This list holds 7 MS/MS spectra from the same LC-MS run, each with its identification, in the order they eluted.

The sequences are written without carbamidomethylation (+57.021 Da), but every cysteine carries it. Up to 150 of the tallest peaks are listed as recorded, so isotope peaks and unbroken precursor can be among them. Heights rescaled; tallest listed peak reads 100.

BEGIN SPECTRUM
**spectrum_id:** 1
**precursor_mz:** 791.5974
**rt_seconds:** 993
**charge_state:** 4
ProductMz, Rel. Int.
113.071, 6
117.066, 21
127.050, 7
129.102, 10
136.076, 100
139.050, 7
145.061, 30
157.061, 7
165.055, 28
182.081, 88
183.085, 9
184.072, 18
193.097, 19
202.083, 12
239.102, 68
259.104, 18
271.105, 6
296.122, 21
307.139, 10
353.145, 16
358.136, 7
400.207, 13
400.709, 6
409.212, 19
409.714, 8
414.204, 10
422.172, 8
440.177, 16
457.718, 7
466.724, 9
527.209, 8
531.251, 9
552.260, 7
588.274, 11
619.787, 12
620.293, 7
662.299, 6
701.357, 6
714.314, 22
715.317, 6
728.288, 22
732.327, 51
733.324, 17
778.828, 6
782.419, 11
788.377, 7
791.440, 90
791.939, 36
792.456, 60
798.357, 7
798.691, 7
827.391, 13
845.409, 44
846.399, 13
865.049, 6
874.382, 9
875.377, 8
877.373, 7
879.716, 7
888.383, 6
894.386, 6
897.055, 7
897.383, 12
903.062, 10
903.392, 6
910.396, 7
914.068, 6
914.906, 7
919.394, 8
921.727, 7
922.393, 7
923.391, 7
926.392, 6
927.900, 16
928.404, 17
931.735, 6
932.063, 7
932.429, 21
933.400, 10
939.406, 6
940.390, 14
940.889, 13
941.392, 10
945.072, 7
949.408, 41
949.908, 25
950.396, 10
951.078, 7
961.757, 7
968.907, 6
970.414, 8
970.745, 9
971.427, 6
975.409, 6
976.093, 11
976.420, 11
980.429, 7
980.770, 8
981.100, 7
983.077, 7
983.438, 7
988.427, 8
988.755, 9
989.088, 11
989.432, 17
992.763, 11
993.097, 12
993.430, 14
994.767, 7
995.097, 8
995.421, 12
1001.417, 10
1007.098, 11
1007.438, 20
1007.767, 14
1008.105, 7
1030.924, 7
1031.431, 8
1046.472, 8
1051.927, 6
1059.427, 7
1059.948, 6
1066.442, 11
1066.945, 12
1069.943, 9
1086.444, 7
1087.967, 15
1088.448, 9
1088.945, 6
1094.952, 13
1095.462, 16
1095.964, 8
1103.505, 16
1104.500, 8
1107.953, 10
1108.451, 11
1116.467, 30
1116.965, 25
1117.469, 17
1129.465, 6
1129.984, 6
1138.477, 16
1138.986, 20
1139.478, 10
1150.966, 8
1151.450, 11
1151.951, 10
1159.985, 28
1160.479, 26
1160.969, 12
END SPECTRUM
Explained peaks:
182.081,y1
239.102,y2
296.122,y3
353.145,y4
440.177,y5
527.209,y6
728.288,y9
1086.444,y13
877.373,y21++
949.408,y23++
1030.924,y24++
1087.967,y26++
1116.467,y27++
1159.985,y28++
1007.098,y37+++
145.061,b2
202.083,b3
259.104,b4
531.251,b7
588.274,b8
732.327,b10
845.409,b11
932.429,b12
466.724,b12++
1046.472,b14
1103.505,b15
552.260,b15++
662.299,b17++
879.716,b33+++
994.767,b38+++
422.172,y5-H2O
940.390,y23-H2O++
1107.953,y27-NH3++
1150.966,y28-H2O++
127.050,b2-H2O
184.072,b3-H2O
714.314,b10-H2O
827.391,b11-H2O
414.204,b11-H2O++
457.718,b12-H2O++
846.399,b22-H2O++
914.906,b23-H2O++
117.066,a2
136.076,imm(Y)
183.085,y1 iso1
715.317,b10-H2O iso1
940.889,y23-H2O++ iso1
941.392,y23-H2O++ iso2
949.908,y23++ iso1
995.097,b38+++ iso1
1007.438,y37+++ iso1
1007.767,y37+++ iso2
1008.105,y37+++ iso3
1031.431,y24++ iso1
1104.500,b15 iso1
1108.451,y27-NH3++ iso1
1116.965,y27++ iso1
1117.469,y27++ iso2
1160.479,y28++ iso1
Peptide matches:
1) GSGGGSKGGSISGGGYGSGGGKHSSGGGSR[+0.9840]GGSSSGGGY	probable, 90%
Modifications: citrullination on R30
Elemental formula: C123H191N45O54
Taxon: Homo sapiens

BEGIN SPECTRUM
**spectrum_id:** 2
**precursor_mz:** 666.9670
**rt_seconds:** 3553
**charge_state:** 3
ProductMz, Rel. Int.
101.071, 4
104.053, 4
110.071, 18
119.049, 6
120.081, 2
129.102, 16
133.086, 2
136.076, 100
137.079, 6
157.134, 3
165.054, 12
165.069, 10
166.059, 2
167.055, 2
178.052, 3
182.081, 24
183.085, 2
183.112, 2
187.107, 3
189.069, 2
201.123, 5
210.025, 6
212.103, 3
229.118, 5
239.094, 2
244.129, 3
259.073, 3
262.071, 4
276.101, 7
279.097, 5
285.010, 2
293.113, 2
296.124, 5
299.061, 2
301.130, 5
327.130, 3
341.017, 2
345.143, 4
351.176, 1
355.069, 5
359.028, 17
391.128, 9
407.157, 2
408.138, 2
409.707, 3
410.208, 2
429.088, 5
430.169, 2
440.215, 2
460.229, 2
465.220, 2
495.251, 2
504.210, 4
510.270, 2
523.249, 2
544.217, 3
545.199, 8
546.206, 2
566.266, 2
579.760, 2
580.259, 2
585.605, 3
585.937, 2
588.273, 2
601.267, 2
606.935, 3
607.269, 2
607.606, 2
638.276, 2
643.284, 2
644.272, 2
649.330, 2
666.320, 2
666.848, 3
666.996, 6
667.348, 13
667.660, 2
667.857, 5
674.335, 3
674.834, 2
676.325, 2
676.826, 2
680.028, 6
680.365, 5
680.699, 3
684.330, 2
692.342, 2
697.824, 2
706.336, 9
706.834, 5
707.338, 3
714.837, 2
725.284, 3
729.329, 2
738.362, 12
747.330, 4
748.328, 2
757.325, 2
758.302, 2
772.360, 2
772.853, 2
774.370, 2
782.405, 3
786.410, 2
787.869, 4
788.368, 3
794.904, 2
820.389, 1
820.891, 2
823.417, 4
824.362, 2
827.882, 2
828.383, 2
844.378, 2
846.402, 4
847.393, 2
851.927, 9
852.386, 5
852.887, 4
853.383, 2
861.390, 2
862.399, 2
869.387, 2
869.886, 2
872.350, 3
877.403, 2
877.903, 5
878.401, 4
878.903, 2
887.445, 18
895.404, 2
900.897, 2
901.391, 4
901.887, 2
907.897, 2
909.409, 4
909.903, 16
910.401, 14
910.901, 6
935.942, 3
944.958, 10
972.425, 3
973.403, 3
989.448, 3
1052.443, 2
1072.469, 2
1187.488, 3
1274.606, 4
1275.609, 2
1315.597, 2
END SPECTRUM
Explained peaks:
182.081,y1
296.124,y2
725.284,y5
824.362,y6
1052.443,y8
276.101,b2
391.128,b3
504.210,b4
747.330,b6
846.402,b7
588.273,b10++
1274.606,b11
706.336,b12++
787.869,b13++
852.386,b14++
909.409,b15++
279.097,y2-NH3
407.157,y3-H2O
408.138,y3-NH3
212.103,b2-CH4SO
259.073,b2-NH3
327.130,b3-CH4SO
440.215,b4-CH4SO
729.329,b6-H2O
782.405,b7-CH4SO
465.220,b8-H2O++
579.760,b10-NH3++
697.824,b12-NH3++
900.897,b15-NH3++
183.112,int VT-H2O
201.123,int VT
229.118,int DL
244.129,int KD
293.113,int YE
301.130,int HY
351.176,int NVH
430.169,int HYE
544.217,int HYEN
101.071,imm(Q)
104.053,imm(M)
110.071,imm(H)
136.076,imm(Y)
137.079,imm(Y) iso1
183.085,y1 iso1
580.259,b10-NH3++ iso1
706.834,b12++ iso1
707.338,b12++ iso2
748.328,b6 iso1
788.368,b13++ iso1
852.887,b14++ iso1
853.383,b14++ iso2
901.391,b15-NH3++ iso1
901.887,b15-NH3++ iso2
1275.609,b11 iso1
Peptide matches:
1) M[+15.9949]QDLKDVTNNVHYENY	confident, 99%
Modifications: oxidation on M1
Elemental formula: C85H127N23O31S
Taxon: Homo sapiens
Peptide ends: one end was not made by the enzyme

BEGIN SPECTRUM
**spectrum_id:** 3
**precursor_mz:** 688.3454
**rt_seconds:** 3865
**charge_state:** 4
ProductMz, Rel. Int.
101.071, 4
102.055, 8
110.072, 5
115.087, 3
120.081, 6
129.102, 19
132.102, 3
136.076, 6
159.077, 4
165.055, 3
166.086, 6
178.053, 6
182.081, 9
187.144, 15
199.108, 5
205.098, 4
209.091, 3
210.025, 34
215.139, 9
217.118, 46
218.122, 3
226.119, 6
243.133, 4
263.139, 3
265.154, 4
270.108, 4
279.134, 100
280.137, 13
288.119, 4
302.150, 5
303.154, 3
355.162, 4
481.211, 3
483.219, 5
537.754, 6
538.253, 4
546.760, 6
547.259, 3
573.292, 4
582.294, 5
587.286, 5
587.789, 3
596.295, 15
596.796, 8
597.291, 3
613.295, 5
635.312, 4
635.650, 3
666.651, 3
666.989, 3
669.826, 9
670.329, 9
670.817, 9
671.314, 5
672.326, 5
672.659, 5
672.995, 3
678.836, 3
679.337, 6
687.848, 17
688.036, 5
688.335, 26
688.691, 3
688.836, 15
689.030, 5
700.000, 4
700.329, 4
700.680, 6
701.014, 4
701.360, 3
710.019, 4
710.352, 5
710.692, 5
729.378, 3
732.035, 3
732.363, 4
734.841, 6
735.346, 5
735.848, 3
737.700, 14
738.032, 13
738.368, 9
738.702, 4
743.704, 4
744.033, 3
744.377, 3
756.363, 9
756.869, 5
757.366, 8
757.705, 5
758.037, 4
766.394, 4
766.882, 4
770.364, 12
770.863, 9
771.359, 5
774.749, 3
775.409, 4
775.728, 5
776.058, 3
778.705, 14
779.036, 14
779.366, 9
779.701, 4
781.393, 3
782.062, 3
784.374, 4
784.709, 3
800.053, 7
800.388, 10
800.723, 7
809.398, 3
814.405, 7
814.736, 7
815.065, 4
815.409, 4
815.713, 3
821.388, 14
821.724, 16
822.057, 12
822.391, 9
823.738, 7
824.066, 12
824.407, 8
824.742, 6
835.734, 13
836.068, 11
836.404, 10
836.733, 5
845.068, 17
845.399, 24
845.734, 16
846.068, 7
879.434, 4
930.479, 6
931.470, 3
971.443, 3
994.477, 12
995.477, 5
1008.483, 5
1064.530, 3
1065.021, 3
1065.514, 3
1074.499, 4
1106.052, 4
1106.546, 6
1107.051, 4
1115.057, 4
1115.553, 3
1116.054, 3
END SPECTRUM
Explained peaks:
182.081,y1
279.134,y2
159.077,b2
288.119,b3
766.882,b13++
879.434,b15++
672.326,b17+++
1064.530,b18++
710.019,b18+++
1115.057,b19++
743.704,b19+++
781.393,b20+++
270.108,b3-H2O
1106.052,b19-H2O++
1106.546,b19-NH3++
355.162,int PQE
483.219,int PQEQ
101.071,imm(Q)
102.055,imm(E)
136.076,imm(Y)
280.137,y2 iso1
672.659,b17+++ iso1
672.995,b17+++ iso2
710.352,b18+++ iso1
710.692,b18+++ iso2
744.033,b19+++ iso1
1107.051,b19-NH3++ iso1
1115.553,b19++ iso1
1116.054,b19++ iso2
Peptide matches:
1) ASEVKKMQQENMKPQEQLTLEPY at M+1	confident, 99%
Modifications: none
Elemental formula: C118H193N31O40S2
Taxon: Homo sapiens

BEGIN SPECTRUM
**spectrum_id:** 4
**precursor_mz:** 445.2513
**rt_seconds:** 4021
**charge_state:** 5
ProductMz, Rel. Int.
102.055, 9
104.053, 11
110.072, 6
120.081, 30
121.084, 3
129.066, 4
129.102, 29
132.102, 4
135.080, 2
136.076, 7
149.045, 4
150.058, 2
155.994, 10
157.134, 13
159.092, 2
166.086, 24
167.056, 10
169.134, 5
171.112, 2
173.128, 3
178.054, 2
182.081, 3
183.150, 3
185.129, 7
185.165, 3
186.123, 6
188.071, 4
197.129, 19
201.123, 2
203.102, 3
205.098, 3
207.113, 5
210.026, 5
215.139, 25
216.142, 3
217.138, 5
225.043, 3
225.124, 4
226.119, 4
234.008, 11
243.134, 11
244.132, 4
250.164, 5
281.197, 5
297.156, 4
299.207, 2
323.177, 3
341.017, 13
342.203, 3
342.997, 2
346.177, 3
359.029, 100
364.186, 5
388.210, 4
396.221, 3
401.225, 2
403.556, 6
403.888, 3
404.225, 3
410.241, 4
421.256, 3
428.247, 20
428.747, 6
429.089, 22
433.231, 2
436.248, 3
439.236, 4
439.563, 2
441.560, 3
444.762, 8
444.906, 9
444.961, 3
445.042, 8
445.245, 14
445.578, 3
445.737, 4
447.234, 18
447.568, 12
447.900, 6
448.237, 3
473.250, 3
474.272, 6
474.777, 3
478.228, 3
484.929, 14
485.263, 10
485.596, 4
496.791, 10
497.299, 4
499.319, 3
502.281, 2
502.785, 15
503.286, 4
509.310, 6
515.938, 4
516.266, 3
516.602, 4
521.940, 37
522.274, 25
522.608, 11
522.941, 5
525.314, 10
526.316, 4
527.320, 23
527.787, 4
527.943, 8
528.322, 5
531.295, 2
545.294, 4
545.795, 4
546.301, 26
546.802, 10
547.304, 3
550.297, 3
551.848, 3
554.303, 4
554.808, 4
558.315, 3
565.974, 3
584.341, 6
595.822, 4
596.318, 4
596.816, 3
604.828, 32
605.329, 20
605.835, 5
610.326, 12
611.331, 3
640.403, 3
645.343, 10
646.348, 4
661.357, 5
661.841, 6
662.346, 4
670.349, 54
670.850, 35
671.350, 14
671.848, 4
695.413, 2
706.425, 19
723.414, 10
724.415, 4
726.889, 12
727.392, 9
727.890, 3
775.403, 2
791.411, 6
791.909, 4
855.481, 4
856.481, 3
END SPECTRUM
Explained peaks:
166.086,y1
496.791,y9++
554.303,y10++
604.828,y11++
403.556,y11+++
670.349,y12++
447.234,y12+++
726.889,y13++
484.929,y13+++
791.411,y14++
527.943,y14+++
186.123,b2
299.207,b3
428.247,b4
527.320,b5
640.403,b6
205.098,y2-H2O
545.294,y10-H2O++
595.822,y11-H2O++
661.841,y12-NH3++
281.197,b3-H2O
410.241,b4-H2O
509.310,b5-H2O
342.203,int IEV
346.177,int IMT
102.055,imm(E)
104.053,imm(M)
120.081,imm(F)
121.084,imm(F) iso1
403.888,y11+++ iso1
404.225,y11+++ iso2
447.568,y12+++ iso1
447.900,y12+++ iso2
448.237,y12+++ iso3
485.263,y13+++ iso1
485.596,y13+++ iso2
528.322,b5 iso1
545.795,y10-H2O++ iso1
554.808,y10++ iso1
596.318,y11-H2O++ iso1
596.816,y11-H2O++ iso2
605.329,y11++ iso1
605.835,y11++ iso2
662.346,y12-NH3++ iso1
670.850,y12++ iso1
671.350,y12++ iso2
671.848,y12++ iso3
727.392,y13++ iso1
727.890,y13++ iso2
791.909,y14++ iso1
Peptide matches:
1) GKIEVIEIMTDRGSGKKRGF at M+1	probable, 90%
Modifications: none
Elemental formula: C96H165N29O29S

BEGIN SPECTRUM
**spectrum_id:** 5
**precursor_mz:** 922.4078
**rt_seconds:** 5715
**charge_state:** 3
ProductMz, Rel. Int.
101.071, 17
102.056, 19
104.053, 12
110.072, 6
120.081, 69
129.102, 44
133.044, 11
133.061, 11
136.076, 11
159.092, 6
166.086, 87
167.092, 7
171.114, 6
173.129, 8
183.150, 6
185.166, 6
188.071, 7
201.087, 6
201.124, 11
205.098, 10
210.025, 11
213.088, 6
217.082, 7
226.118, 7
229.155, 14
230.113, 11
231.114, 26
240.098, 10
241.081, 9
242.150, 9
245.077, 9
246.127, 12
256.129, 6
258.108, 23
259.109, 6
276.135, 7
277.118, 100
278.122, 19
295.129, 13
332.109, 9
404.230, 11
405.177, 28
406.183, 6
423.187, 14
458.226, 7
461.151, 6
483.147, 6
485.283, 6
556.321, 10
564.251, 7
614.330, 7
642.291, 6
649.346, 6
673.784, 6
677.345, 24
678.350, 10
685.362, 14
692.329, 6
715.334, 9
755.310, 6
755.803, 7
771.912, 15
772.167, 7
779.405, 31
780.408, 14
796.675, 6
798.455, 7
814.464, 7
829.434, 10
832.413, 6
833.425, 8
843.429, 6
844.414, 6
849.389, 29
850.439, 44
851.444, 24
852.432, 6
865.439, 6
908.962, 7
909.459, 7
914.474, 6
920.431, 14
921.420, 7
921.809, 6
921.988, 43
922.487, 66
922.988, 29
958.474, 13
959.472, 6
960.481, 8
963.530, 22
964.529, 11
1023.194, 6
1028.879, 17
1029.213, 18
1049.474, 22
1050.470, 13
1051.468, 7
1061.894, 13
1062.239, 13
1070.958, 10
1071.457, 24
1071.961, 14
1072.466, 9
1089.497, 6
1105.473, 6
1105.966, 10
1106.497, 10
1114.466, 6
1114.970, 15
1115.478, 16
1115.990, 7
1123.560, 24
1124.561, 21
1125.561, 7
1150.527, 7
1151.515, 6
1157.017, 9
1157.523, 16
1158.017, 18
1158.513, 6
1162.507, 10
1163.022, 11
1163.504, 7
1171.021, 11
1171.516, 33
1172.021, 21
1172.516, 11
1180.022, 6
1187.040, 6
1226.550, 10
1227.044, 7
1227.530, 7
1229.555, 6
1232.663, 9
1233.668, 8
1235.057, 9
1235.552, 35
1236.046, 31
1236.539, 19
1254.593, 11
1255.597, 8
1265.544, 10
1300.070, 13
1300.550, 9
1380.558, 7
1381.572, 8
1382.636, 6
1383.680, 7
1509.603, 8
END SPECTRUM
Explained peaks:
166.086,y1
295.129,y2
423.187,y3
779.405,y6
850.439,y7
963.530,y8
1123.560,y9
1254.593,y10
692.329,y11++
404.230,b3
564.251,b4
677.345,b5
849.389,b7
920.431,b8
1049.474,b9
1150.527,b10
1265.544,b11
1380.558,b12
1509.603,b13
755.310,b13++
1070.958,b18++
1114.466,b19++
1171.021,b20++
1235.057,b21++
277.118,y2-H2O
405.177,y3-H2O
833.425,y7-NH3
1105.473,b19-H2O++
1105.966,b19-NH3++
1162.507,b20-NH3++
1226.550,b21-NH3++
649.346,a5
171.114,int IG
173.129,int SL-CO
201.087,int AE
201.124,int SL
217.082,int TD
230.113,int QE-CO
240.098,int QE-H2O
242.150,int LQ
245.077,int DE
258.108,int QE
276.135,int FQ
332.109,int TDD
458.226,int SLQE
461.151,int ETDD
485.283,int RSLQ
101.071,imm(Q)
102.056,imm(E)
104.053,imm(M)
120.081,imm(F)
133.044,imm(C(cam))
167.092,y1 iso1
259.109,int QE iso1
278.122,y2-H2O iso1
406.183,y3-H2O iso1
678.350,b5 iso1
780.408,y6 iso1
851.444,y7 iso1
964.529,y8 iso1
1050.470,b9 iso1
1051.468,b9 iso2
1071.457,b18++ iso1
1071.961,b18++ iso2
1072.466,b18++ iso3
1114.970,b19++ iso1
1115.478,b19++ iso2
1124.561,y9 iso1
1125.561,y9 iso2
1171.516,b20++ iso1
1172.021,b20++ iso2
1172.516,b20++ iso3
1227.044,b21-NH3++ iso1
1235.552,b21++ iso1
1236.046,b21++ iso2
1236.539,b21++ iso3
1255.597,y10 iso1
1381.572,b12 iso1
Peptide matches:
1) KFQCIGDAETDDEMCIARSLQEF at M+2	confident, 99%
Modifications: only the fixed ones
Elemental formula: C115H179N31O42S3
Taxon: Homo sapiens

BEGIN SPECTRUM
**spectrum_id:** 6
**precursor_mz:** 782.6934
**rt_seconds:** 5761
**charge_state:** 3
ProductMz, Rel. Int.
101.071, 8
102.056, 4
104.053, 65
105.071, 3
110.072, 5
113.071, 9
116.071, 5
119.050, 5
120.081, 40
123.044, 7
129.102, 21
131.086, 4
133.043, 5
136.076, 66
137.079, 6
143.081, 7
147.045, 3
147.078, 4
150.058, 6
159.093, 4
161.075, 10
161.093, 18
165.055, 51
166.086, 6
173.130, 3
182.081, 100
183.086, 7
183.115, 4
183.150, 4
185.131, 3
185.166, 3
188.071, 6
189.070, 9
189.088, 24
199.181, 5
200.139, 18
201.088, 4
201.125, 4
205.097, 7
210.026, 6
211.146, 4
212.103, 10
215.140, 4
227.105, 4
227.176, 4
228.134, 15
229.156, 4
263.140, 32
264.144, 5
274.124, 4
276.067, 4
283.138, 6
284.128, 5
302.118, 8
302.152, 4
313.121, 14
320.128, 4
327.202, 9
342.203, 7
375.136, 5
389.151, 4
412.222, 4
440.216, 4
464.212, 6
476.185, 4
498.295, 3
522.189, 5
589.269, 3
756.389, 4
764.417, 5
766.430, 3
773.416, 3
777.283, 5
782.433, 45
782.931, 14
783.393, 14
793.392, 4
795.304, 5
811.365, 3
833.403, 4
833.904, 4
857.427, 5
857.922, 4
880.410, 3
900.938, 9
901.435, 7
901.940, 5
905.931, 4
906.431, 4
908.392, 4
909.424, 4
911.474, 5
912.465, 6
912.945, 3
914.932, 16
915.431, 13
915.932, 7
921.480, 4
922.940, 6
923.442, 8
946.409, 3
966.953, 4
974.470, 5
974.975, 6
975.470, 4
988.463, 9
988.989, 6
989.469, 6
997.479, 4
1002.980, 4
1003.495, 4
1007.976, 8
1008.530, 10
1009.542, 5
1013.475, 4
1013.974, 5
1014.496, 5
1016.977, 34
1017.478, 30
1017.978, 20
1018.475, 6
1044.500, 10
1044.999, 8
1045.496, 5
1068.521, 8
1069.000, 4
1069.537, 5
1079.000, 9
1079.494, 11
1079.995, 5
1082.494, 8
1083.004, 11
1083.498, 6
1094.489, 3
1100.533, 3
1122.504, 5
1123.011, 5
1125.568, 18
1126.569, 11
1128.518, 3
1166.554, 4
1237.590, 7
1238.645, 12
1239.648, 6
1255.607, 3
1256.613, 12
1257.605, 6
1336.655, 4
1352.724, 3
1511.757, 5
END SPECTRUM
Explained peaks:
182.081,y1
313.121,y2
1013.475,y17++
1079.000,y18++
1122.504,y19++
189.088,b2
320.128,b3
522.189,b5
795.304,b7
908.392,b8
833.403,b15++
914.932,b16++
988.463,b17++
1016.977,b18++
1082.494,b19++
302.118,b3-H2O
389.151,b4-H2O
777.283,b7-H2O
905.931,b16-H2O++
1007.976,b18-H2O++
161.093,a2
161.075,int GM-CO
173.130,int TV-CO
189.070,int GM
199.181,int LI-CO
201.125,int TV
205.097,int FG
227.176,int LI
274.124,int CL
276.067,int DC
102.056,imm(E)
104.053,imm(M)
120.081,imm(F)
133.043,imm(C(cam))
136.076,imm(Y)
137.079,imm(Y) iso1
183.086,y1 iso1
833.904,b15++ iso1
906.431,b16-H2O++ iso1
915.431,b16++ iso1
915.932,b16++ iso2
1013.974,y17++ iso1
1017.478,b18++ iso1
1017.978,b18++ iso2
1018.475,b18++ iso3
1079.494,y18++ iso1
1079.995,y18++ iso2
1083.004,b19++ iso1
1083.498,b19++ iso2
1123.011,y19++ iso1
Peptide matches:
1) TSMSDCLIKTVRSEGYFGMY at M+1	confident, 99%
Modifications: only the fixed ones
Elemental formula: C101H157N25O33S3
Taxon: Homo sapiens

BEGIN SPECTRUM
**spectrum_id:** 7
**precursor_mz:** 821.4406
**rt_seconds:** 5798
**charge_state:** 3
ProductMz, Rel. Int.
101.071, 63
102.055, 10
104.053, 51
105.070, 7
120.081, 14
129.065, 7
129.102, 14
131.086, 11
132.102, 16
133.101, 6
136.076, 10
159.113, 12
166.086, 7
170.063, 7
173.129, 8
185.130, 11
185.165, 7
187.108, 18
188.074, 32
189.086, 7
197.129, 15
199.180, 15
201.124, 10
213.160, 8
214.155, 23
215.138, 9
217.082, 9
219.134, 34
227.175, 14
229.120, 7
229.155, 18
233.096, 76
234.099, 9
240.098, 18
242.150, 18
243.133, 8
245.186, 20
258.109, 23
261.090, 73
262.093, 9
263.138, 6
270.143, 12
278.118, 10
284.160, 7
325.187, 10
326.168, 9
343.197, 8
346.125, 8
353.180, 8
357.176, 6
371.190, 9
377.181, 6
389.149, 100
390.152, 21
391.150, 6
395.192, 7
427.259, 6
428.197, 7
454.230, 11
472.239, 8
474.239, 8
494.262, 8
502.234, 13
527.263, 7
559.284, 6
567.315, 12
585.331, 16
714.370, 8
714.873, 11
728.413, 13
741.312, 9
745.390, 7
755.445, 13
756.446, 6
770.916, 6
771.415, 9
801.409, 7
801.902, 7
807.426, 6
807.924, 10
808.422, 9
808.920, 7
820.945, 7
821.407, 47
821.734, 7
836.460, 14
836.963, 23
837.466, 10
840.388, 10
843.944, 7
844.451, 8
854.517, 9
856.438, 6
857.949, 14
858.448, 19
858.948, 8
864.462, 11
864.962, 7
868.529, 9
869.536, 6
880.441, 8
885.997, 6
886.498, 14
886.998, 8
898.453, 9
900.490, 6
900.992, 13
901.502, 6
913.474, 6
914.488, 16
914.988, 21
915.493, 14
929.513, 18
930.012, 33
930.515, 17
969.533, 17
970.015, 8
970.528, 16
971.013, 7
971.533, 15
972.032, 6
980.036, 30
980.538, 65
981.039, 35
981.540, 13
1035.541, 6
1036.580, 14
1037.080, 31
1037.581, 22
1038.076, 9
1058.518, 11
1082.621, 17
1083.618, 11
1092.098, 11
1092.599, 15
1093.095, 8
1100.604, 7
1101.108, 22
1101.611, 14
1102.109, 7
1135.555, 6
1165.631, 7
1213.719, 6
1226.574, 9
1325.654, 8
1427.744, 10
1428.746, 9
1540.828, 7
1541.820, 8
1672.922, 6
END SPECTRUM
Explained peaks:
132.102,y1
245.186,y2
1213.719,y10
836.460,y14++
885.997,y15++
929.513,y16++
980.036,y17++
1036.580,y18++
1100.604,y19++
261.090,b2
389.149,b3
502.234,b4
227.175,y2-H2O
1092.098,y19-NH3++
233.096,a2
474.239,a4
325.187,int QLT-H2O
343.197,int QLT
346.125,int SEE
353.180,int EQL-H2O
371.190,int EQL
472.239,int EQLT
101.071,imm(Q)
102.055,imm(E)
104.053,imm(M)
234.099,a2 iso1
262.093,b2 iso1
390.152,b3 iso1
836.963,y14++ iso1
837.466,y14++ iso2
886.498,y15++ iso1
886.998,y15++ iso2
930.012,y16++ iso1
930.515,y16++ iso2
980.538,y17++ iso1
981.039,y17++ iso2
981.540,y17++ iso3
1037.080,y18++ iso1
1037.581,y18++ iso2
1038.076,y18++ iso3
1092.599,y19-NH3++ iso1
1093.095,y19-NH3++ iso2
1101.108,y19++ iso1
1101.611,y19++ iso2
1102.109,y19++ iso3
Peptide matches:
1) MEQLTSVSEELDVRKEEVLIL at M+2	probable, 90%
Modifications: none
Elemental formula: C106H182N26O38S
Taxon: Homo sapiens

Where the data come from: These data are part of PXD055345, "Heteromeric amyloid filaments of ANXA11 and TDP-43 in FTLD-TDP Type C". The biological material was derived from Homo sapiens. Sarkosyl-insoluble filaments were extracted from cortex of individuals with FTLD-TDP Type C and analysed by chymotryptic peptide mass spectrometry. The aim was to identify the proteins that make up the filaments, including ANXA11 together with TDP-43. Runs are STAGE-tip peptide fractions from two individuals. Recorded for this sample: material: prefrontal cortex, sarkosyl-insoluble filament extract; clinical group: FTLD-TDP type C; extract: sarkosyl-insoluble, chymotrypsin digest; fraction: 3. enzyme=chymotrypsin. Instrument used: Q Exactive Plus. Fragmentation used: HCD.